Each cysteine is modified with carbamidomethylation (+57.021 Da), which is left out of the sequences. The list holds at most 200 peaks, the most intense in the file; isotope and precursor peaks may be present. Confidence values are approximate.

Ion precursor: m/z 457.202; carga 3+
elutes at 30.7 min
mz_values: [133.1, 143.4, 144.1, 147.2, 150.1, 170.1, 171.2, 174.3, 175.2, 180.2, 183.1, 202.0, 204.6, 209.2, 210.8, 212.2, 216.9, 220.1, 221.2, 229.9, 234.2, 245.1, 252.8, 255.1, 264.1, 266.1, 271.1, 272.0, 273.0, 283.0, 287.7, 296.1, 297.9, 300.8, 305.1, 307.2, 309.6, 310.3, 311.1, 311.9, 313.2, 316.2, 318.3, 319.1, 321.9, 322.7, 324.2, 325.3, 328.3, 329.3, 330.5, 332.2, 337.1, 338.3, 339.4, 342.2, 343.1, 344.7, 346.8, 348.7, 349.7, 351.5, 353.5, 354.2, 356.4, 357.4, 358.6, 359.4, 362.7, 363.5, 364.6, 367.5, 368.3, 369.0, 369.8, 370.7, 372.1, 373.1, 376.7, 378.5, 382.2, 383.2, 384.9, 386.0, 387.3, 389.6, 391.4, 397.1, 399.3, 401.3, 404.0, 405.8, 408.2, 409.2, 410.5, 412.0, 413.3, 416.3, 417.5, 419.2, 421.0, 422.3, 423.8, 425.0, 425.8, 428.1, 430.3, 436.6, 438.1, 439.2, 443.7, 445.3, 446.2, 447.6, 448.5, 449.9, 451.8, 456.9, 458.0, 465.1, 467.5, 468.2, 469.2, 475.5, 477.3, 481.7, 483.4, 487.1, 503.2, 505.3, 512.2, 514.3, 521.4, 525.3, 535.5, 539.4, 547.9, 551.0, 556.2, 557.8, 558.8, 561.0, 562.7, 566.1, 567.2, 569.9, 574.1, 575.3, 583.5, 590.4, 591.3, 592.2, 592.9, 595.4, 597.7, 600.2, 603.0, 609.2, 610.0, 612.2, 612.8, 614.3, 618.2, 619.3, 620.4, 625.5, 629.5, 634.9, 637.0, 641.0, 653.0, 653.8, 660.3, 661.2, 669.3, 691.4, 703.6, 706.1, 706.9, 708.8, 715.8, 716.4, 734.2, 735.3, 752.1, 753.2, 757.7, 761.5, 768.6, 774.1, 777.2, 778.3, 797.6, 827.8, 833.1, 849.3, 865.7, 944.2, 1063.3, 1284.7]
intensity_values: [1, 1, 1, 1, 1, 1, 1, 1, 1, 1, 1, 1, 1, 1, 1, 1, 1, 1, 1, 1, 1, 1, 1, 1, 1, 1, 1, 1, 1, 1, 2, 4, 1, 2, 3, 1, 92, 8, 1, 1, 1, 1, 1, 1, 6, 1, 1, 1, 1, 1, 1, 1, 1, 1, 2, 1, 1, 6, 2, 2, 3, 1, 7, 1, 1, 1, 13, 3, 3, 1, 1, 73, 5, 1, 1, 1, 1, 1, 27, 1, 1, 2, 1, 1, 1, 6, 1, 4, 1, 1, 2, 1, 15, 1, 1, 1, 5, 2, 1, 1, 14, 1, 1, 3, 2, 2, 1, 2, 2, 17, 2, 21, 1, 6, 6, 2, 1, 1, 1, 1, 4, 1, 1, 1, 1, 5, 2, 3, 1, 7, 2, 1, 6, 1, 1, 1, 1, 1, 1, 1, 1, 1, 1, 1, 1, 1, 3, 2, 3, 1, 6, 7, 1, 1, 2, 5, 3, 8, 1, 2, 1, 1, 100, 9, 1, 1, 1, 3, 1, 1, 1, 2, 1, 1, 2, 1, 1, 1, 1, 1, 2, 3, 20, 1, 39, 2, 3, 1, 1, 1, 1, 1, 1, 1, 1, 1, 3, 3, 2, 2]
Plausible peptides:
1) VSCGTSCPLTCK (almost certain)
Modifications: only the fixed ones
Elemental formula: C53H92N16O20S3
Theoretical neutral mass: 1368.5836 Da
Protein match: Papilin (X975_21234, A0A8X6QDY1)
Location: 31-42
Species: Nephila pilipes
Measured neutral mass: 1368.584 Da
Stretches of unproven order: V1-T5, T10-K12
Identified fragments: y3 +TCK = 408.2, y4 +L = 521.4, y5 +P = 618.2, y5 2+ = 309.6, y6 2+ +C = 389.6, b5 = 505.3, b7 +SC = 752.1, b7 2+ = 376.7, b9 2+ +PL = 481.7, y5-H2O = 600.2, b5-H2O = 487.1, b6-H2O 2+ = 287.7, b7-H2O = 734.2, b7-H2O 2+ = 367.5, y3 13C = 409.2, y5 13C = 619.3, b7-H2O 13C = 735.3, b7 13C = 753.2

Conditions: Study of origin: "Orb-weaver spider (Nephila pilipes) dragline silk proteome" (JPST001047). Organism(s): Nephila pilipes. Recorded for this sample: material: dragline silk. Proteins were digested with trypsin. MS used: LTQ Orbitrap. Fragments were measured at unit resolution, so match them within 0.5 m/z.